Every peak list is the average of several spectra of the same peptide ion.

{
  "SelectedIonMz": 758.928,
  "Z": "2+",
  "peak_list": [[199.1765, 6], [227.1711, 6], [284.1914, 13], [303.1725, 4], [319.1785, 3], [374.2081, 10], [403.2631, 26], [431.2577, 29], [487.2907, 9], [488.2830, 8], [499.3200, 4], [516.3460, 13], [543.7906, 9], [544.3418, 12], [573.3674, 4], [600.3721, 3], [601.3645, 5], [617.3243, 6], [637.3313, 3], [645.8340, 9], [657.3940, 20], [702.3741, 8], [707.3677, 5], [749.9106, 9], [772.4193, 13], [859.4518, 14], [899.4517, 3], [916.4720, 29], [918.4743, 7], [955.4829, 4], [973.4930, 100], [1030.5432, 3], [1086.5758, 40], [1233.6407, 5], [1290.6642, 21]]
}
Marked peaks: {"303.1725": "y2 +QR", "374.2081": "y3 +A", "487.2907": "y4 +L", "600.3721": "y5 +L", "657.3940": "y6 +G", "772.4193": "y7 +D", "859.4518": "y8 +S", "916.4720": "y9 +G", "973.4930": "y10 +G", "1086.5758": "y11 +L", "543.7906": "y11 2+", "1233.6407": "y12 +F", "617.3243": "y12 2+", "1290.6642": "y13 +G", "645.8340": "y13 2+", "702.3741": "y14 2+ +I", "227.1711": "b2 +LI", "284.1914": "b3 +G", "431.2577": "b4 +F", "544.3418": "b5 +L", "601.3645": "b6 +G", "1030.5432": "b11", "955.4829": "y10-H2O", "899.4517": "b10-H2O", "199.1765": "a2", "403.2631": "a4", "516.3460": "a5", "573.3674": "a6", "749.9106": "precursor-H2O 2+"}
Proposed peptides:
1. LIGFLGGSDGLLAQR (prob. 99%)
Explained intensity: 94%
Order not fixed by the main ion series: Q14-R15

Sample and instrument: Organism: Zea mays. Fragmentation = CID.